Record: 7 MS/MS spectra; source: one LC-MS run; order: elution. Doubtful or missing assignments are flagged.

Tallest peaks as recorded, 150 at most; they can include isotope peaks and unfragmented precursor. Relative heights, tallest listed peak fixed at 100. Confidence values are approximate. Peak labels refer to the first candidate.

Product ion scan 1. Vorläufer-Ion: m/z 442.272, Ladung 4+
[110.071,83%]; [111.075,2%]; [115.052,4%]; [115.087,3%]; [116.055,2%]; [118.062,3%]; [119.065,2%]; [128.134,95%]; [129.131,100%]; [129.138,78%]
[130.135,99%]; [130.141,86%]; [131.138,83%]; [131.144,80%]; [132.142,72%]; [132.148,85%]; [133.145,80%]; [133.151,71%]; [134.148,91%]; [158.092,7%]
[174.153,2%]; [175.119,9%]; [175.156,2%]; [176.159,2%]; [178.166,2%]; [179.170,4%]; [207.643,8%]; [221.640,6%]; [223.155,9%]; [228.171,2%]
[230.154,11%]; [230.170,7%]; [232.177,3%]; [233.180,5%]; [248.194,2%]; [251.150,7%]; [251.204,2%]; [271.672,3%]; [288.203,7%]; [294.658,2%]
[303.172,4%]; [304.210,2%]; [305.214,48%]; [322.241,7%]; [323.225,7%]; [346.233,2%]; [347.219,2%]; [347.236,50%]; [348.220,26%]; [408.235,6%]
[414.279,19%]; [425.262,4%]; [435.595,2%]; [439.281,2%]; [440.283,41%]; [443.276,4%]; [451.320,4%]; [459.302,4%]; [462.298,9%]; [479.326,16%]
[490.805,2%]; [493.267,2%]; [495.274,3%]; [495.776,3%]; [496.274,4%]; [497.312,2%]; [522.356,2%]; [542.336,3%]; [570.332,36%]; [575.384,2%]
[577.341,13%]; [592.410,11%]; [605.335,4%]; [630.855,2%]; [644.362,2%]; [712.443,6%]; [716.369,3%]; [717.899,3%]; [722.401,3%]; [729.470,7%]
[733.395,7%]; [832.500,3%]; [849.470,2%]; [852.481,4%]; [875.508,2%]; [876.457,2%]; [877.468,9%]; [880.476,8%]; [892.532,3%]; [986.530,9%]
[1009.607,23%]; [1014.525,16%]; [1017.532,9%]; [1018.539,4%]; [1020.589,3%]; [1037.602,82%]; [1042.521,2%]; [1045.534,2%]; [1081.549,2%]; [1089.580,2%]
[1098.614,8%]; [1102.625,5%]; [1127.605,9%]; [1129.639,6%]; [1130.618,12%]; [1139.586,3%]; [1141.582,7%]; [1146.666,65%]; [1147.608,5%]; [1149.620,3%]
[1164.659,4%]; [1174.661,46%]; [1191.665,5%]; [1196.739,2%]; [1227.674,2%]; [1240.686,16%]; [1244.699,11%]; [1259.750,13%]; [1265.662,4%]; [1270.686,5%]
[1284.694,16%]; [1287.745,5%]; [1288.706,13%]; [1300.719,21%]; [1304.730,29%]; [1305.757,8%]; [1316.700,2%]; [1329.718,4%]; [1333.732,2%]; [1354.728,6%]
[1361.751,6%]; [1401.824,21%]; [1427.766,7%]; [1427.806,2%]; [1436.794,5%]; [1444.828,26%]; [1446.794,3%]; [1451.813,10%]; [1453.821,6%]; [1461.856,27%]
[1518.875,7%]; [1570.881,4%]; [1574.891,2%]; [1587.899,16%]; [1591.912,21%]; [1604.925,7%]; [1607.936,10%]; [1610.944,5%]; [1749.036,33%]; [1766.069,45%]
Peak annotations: nothing assigned
Best hit: unassigned
Measured neutral mass: 1765.059 Da

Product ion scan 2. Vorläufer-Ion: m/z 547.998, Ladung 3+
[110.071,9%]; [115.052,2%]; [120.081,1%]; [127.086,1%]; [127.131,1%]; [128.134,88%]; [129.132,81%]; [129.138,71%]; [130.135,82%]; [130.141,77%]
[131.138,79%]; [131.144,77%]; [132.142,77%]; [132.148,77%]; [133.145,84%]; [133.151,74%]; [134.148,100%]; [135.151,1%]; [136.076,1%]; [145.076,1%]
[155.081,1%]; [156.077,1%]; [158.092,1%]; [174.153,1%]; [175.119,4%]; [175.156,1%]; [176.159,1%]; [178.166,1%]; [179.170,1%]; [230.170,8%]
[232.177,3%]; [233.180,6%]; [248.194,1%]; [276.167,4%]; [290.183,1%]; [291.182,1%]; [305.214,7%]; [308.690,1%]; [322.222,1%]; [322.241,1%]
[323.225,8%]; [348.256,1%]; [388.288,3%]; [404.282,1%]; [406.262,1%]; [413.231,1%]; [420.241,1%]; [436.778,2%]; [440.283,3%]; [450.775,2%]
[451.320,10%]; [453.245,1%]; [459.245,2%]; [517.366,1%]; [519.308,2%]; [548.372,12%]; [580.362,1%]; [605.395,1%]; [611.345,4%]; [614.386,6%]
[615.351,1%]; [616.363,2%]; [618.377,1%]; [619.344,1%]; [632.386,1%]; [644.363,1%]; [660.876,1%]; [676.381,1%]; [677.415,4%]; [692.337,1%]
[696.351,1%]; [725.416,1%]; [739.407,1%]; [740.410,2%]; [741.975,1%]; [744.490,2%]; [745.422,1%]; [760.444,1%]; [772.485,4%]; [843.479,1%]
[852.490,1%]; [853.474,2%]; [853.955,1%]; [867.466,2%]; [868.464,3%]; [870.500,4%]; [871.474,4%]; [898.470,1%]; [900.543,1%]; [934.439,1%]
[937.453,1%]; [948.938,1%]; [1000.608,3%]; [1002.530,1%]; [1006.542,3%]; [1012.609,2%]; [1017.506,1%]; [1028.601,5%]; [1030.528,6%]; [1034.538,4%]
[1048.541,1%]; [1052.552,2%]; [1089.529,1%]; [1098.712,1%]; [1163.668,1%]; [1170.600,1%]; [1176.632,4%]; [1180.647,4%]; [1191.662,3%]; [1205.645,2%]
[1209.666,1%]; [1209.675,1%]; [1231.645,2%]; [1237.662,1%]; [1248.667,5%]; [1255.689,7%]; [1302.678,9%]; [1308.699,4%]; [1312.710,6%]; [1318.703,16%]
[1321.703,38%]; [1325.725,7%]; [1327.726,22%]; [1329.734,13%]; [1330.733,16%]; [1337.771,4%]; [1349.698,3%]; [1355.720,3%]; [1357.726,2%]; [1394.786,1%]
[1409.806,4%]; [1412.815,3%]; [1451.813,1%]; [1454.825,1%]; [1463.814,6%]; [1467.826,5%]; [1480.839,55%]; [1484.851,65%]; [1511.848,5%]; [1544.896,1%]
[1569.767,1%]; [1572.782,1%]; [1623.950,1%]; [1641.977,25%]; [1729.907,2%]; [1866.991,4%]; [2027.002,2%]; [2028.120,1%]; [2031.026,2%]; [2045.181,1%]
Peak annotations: nothing assigned
Best hit: unassigned
Measured neutral mass: 1640.972 Da

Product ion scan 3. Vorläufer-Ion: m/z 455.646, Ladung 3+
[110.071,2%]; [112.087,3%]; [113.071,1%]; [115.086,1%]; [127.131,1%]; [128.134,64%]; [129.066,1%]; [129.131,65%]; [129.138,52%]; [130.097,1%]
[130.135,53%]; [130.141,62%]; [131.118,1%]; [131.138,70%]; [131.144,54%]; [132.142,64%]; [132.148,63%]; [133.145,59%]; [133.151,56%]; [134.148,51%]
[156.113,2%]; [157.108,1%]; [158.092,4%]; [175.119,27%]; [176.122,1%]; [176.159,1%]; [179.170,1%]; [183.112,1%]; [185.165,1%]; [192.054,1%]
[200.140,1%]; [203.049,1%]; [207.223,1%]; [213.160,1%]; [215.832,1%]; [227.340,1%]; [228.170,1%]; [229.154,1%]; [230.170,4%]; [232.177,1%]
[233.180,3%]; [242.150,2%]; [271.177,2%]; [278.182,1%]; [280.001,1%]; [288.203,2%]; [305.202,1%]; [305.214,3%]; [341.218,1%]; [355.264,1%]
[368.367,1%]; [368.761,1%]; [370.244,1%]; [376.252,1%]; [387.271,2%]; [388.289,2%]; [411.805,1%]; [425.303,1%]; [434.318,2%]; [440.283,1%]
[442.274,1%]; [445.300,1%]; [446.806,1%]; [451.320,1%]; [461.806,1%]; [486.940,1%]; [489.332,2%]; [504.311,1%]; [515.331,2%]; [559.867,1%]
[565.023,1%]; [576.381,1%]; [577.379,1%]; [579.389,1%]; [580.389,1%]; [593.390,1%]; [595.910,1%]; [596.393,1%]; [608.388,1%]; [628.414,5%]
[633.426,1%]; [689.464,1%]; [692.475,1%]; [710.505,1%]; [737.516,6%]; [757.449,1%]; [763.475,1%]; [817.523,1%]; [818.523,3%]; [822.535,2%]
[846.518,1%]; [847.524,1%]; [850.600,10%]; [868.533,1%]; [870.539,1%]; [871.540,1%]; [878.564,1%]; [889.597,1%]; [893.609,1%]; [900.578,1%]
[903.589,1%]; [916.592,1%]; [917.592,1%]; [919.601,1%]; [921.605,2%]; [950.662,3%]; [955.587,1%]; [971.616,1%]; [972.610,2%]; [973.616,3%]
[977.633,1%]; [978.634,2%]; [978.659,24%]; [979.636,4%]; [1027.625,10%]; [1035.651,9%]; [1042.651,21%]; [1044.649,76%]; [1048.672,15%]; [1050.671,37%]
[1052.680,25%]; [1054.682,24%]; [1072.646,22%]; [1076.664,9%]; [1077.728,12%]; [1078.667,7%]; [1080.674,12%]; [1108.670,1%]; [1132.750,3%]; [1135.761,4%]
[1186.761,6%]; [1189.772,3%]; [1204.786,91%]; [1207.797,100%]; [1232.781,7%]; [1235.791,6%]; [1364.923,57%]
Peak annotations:
175.12,y1 +R
288.20,y2 +L
387.27,y3 +V
376.25,b1 +[TMTpro]-A
489.33,b2 +L
978.66,b4 +K[TMTpro]G
1077.73,b5 +V
595.91,b6++ +L
157.11,y1-H2O
158.09,y1-NH3
271.18,y2-NH3
370.24,y3-NH3
950.66,a4
1364.92,p
112.09,R-NH3 immonium
305.21,cleaved tag
127.13,tag reporter
128.13,tag reporter
129.13,tag reporter
129.14,tag reporter
130.14,tag reporter
130.14,tag reporter
131.14,tag reporter
131.14,tag reporter
132.14,tag reporter
132.15,tag reporter
133.15,tag reporter
133.15,tag reporter
134.15,tag reporter
176.12,y1 isotope
Best hit: [TMTpro]-ALK[TMTpro]GVLR (confidence 50%); or something else (confidence 50%)
Measured neutral mass: 1363.916 Da

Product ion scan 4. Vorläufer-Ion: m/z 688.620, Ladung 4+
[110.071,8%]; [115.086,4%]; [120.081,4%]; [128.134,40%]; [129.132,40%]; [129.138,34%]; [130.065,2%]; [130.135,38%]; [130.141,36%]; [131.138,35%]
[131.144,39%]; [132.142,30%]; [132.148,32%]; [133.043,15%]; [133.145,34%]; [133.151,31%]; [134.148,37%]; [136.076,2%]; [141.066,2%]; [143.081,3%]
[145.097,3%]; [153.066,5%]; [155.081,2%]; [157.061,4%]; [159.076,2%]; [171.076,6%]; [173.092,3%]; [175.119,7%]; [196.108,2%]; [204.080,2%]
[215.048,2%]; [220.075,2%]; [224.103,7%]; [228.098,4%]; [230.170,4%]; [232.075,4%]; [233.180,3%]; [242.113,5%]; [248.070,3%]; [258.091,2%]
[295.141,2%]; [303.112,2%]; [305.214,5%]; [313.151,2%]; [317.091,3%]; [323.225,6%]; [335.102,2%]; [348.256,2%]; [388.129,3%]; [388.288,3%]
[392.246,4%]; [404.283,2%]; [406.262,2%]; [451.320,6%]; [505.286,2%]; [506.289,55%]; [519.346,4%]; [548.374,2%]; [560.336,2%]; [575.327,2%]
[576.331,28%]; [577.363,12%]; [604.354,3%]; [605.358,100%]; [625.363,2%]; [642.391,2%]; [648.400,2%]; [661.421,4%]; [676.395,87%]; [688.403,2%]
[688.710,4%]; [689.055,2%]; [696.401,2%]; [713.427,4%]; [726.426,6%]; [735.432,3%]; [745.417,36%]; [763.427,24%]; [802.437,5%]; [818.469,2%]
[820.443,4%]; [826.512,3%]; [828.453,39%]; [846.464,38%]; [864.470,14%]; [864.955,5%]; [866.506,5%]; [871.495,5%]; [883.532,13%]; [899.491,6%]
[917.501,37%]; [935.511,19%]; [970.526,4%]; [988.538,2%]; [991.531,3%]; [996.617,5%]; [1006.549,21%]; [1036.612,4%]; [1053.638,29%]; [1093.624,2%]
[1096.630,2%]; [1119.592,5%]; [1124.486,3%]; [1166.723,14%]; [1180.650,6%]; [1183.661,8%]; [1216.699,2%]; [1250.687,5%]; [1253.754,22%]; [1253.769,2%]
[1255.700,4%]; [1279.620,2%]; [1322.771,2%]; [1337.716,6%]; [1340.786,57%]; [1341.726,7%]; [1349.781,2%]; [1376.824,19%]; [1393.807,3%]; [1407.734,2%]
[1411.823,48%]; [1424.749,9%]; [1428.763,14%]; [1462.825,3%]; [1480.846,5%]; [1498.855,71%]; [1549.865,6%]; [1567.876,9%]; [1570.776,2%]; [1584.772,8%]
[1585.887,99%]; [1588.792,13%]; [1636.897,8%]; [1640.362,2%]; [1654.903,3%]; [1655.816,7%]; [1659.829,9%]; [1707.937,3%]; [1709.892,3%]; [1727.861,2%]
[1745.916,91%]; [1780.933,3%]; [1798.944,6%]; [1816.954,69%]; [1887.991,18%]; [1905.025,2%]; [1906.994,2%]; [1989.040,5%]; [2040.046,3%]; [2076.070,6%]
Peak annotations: nothing assigned
Best hit: not identified
Measured neutral mass: 2750.451 Da

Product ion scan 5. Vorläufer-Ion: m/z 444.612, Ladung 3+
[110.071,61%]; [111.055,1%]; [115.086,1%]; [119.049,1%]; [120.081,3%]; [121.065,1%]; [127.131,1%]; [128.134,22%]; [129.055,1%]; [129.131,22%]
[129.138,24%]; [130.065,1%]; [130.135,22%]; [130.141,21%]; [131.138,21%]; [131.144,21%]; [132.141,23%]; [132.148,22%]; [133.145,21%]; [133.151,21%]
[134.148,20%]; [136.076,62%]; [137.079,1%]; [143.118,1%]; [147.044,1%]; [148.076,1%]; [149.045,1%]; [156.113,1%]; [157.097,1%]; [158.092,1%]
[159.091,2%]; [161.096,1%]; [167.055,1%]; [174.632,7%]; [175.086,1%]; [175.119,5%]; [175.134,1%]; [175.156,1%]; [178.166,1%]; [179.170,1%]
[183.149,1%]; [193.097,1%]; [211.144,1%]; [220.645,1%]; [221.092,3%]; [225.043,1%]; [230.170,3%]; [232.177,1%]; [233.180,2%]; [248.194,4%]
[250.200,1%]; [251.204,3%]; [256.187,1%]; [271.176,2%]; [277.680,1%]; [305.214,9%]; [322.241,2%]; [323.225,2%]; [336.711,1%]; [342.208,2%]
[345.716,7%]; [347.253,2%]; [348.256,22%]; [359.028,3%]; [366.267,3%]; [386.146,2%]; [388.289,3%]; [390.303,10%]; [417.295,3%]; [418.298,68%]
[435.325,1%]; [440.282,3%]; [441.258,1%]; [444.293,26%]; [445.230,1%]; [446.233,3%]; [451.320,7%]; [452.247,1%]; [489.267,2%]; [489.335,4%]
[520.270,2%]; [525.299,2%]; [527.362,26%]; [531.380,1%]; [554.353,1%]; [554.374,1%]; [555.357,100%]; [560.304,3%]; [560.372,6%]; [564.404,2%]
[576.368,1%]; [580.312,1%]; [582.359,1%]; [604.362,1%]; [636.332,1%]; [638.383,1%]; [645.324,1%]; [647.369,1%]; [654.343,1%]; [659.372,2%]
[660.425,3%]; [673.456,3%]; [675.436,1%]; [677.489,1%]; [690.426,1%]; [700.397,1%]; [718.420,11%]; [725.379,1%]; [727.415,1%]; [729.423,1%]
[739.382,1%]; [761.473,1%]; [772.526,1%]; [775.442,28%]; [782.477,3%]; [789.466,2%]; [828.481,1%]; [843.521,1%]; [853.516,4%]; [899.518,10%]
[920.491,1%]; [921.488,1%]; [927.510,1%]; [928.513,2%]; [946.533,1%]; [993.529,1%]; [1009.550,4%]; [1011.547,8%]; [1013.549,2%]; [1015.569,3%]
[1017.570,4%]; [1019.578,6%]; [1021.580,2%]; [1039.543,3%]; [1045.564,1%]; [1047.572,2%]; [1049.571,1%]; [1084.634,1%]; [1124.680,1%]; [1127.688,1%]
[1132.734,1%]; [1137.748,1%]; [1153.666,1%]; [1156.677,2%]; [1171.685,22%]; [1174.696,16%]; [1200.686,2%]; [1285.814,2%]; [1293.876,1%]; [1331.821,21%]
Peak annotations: nothing assigned
Best hit: not identified
Measured neutral mass: 1330.814 Da

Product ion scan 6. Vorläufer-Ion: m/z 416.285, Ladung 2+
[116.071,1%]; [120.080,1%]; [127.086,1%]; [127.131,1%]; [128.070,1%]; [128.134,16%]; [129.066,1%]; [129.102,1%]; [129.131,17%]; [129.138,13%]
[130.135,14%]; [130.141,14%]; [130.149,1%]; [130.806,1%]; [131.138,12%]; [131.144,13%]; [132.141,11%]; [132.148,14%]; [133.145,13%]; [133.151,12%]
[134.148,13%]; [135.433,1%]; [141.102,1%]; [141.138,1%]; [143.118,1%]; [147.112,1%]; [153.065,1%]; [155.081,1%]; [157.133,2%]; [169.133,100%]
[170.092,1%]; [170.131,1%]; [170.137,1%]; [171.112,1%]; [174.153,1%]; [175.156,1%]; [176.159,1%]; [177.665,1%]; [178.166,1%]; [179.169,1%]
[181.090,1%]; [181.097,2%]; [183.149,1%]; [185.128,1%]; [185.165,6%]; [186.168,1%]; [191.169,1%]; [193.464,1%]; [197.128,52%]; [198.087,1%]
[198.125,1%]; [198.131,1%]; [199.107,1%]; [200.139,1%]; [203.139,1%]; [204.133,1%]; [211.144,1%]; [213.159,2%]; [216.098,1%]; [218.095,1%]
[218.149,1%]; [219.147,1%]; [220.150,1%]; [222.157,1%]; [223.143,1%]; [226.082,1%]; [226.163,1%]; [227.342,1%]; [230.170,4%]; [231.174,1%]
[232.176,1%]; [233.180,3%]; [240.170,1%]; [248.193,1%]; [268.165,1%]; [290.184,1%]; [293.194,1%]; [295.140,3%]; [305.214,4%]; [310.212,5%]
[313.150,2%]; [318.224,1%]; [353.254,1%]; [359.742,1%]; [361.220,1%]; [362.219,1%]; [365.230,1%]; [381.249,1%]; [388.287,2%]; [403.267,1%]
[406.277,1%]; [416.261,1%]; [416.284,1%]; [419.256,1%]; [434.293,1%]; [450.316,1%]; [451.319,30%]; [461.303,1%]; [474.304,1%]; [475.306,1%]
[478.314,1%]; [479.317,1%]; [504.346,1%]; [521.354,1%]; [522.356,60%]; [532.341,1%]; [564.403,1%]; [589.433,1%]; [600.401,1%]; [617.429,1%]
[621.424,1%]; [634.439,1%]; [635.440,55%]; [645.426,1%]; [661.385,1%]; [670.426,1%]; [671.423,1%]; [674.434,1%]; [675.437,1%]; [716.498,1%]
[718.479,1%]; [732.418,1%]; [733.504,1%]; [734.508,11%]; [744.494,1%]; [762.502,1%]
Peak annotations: nothing assigned
Best hit: none found
Measured neutral mass: 830.555 Da

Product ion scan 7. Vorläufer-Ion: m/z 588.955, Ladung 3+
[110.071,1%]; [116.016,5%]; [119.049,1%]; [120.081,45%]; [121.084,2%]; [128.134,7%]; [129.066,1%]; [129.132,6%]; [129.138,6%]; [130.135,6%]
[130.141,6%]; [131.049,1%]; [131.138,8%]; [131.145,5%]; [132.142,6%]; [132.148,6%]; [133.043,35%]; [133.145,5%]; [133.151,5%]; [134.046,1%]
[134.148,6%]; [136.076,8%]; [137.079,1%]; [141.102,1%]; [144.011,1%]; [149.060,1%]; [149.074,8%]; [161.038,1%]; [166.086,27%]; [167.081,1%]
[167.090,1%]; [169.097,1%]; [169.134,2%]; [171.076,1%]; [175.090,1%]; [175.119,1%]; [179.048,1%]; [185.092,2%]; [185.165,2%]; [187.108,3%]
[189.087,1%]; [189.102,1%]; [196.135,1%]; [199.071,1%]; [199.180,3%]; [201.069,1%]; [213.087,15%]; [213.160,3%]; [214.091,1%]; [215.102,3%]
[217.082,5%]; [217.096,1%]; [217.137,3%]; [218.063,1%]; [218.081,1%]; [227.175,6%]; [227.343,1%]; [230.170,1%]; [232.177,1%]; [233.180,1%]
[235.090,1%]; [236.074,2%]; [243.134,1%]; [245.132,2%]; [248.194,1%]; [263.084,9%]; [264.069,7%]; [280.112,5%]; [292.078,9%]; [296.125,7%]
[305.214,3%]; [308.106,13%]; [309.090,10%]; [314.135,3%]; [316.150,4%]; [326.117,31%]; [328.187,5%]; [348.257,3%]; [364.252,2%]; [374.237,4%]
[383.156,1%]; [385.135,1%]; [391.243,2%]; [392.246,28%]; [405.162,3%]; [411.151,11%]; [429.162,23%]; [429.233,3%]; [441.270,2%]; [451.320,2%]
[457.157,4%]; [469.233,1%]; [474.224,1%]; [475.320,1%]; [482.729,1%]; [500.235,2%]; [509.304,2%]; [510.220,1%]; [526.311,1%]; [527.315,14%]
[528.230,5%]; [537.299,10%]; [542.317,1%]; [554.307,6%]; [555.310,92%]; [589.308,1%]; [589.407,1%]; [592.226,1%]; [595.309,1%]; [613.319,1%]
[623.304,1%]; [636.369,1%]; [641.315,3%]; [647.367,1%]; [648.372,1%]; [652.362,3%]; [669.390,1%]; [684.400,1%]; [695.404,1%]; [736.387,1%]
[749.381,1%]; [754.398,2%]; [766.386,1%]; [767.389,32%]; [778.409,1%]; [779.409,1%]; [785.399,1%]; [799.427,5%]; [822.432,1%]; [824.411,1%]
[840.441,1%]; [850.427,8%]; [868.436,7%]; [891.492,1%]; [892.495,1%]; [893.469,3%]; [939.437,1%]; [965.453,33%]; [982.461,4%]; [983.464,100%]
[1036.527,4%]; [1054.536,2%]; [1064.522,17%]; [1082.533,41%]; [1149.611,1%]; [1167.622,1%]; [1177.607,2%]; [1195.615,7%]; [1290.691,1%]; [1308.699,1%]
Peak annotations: nothing assigned
Best hit: unassigned
Measured neutral mass: 1763.843 Da

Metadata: The sample was prepared from Rattus norvegicus. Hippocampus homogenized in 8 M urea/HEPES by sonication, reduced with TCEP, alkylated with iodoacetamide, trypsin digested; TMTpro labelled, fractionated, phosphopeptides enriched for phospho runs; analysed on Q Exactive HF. The protease here was trypsin. Instrument: Q Exactive HF.